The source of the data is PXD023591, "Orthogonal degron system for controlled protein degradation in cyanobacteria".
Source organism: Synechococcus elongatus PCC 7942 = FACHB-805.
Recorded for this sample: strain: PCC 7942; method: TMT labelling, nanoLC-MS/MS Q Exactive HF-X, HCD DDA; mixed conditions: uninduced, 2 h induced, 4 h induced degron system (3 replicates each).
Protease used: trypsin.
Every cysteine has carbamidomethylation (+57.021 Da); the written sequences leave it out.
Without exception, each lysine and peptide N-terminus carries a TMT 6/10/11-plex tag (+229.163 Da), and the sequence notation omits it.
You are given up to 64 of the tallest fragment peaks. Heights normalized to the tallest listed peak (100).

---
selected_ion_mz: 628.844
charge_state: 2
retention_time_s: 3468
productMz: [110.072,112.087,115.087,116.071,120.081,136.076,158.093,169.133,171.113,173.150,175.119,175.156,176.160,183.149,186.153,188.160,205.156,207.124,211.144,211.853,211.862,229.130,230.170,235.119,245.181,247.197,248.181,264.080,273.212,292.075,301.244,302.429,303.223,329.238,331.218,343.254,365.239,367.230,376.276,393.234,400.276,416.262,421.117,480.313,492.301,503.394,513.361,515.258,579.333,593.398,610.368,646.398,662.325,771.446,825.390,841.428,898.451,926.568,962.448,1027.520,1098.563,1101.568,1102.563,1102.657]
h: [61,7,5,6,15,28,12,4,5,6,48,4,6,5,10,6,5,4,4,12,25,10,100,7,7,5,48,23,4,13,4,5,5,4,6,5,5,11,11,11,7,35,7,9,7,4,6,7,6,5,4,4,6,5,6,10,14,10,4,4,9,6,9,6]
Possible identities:
#1 YVSFDGLAR (0.99)
Monoisotopic mass: 1255.6764 Da
Share of listed intensity explained: 41%
Bond coverage: 6 of 8
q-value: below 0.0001
Order not fixed by the main ion series: F4-D5, L7-A8
Marked peaks: 175.119 y1, 416.262 y4, 393.234 b1, 492.301 b2, 579.333 b3, 841.428 b5, 898.451 b6, 158.093 y1-17, 229.130 y2-17, 365.239 a1, 112.087 R-17 immonium, 120.081 F immonium, 136.076 Y immonium, 230.170 intact tag